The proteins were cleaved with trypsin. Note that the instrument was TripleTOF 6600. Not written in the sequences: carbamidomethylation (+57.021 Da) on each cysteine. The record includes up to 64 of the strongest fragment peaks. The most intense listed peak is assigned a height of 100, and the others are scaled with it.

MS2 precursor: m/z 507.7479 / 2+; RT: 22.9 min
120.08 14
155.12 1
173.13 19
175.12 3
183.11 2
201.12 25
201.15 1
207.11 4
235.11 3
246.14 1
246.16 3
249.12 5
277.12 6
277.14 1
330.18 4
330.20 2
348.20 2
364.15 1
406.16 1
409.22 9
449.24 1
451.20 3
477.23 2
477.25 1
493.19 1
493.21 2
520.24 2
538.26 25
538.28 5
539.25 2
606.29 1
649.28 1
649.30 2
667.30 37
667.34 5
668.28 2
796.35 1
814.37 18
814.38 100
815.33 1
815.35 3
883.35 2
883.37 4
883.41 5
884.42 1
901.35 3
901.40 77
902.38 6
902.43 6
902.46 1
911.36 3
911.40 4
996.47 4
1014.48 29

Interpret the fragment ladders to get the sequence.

From precursor m/z 507.7479 and charge 2+, the neutral mass comes to 1013.481 Da.

Series: y; read from: C-terminus; start: water plus a proton (19.018):
y1 175.12: +156.10 = R
y2 246.16: +71.04 = A
y3 409.22: +163.06 = Y
y4 538.26: +129.04 = E
y5 667.30: +129.04 = E
y6 814.37: +147.07 = F
y7 901.40: +87.03 = S
Last y -> MH+ (whole peptide): 113.09 = L/I

b ladder (N-terminus first), start = proton (1.007):
b2 201.12: +200.11 = a gap consistent with L/I + S, or T + V
b3 348.20: +147.08 = F
b4 477.23: +129.03 = E
b5 606.29: +129.06 = E
Beyond the last b ion, up to the whole peptide (MH+, less water): 390.19 = a gap, left open

Record: peptide ISFEEYAR, matched; mass 1013.482 Da, calculated. Telling L from I takes more than these masses.

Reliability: 99%
Annotation: {"120.08": "imm. F", "173.13": "a2", "175.12": "y1", "183.11": "b2-H2O", "201.12": "b2", "207.11": "internal SF-CO", "235.11": "internal SF", "246.16": "y2", "249.12": "internal FE-CO", "277.12": "internal FE", "330.18": "b3-H2O", "348.20": "b3", "364.15": "internal SFE", "406.16": "internal FEE", "409.22": "y3", "449.24": "a4", "451.20": "y7++", "477.23": "b4", "520.24": "y4-H2O", "538.26": "y4", "606.29": "b5", "649.30": "y5-H2O", "667.30": "y5", "796.35": "y6-H2O", "814.37": "y6", "883.41": "y7-H2O", "901.40": "y7", "1014.48": "precursor"}